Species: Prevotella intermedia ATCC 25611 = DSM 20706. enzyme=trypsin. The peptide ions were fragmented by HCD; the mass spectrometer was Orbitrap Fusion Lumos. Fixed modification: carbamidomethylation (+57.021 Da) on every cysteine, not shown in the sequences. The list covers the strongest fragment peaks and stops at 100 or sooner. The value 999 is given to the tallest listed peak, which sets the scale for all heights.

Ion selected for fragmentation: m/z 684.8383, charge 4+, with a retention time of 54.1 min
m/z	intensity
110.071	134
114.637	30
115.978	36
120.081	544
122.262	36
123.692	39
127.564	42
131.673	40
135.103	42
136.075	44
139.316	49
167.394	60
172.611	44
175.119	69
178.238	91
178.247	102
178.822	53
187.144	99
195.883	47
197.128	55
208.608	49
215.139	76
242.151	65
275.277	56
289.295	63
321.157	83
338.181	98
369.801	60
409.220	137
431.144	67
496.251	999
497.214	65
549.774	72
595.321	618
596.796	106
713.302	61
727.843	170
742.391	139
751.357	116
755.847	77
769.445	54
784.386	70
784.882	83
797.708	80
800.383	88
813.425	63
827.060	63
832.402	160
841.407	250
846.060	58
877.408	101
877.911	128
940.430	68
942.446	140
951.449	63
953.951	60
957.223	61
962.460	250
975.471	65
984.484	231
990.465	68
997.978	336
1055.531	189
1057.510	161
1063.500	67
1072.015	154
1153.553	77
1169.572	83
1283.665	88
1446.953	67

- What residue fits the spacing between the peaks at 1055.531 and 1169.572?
  Here the gap is 114.041, a match for asparagine (N) with its residue mass of 114.043.

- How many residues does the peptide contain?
  Peptide length = 25 residues.

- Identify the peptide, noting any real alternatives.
  AGLPFHN[+0.9840]GFLNIFDHAGNAFVSAYR, probability 0.95

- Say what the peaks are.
  y4 496.251 | y5 595.321 | imm F 120.081 | b19^2 997.978 | b18^2 962.460 | b15^2 841.407 | y9 984.484 | b10 1055.531 | y13^2 727.843 | y19^2 1057.510 | y22^3 832.402 | b9 942.446 | y6 742.391 | y3 409.220 | imm H 110.071 | y11^2 596.796 | y2 338.181 | b23^3 800.383 | y2-NH3 321.157 | b11 1169.572 | y14^2 M+1 784.882 | y14^2 784.386 | y1 175.119 | internal PFHN[+0.9840] 497.214 | b3 242.151 | y7 813.425 | b18-NH3^2 953.951 | imm Y 136.075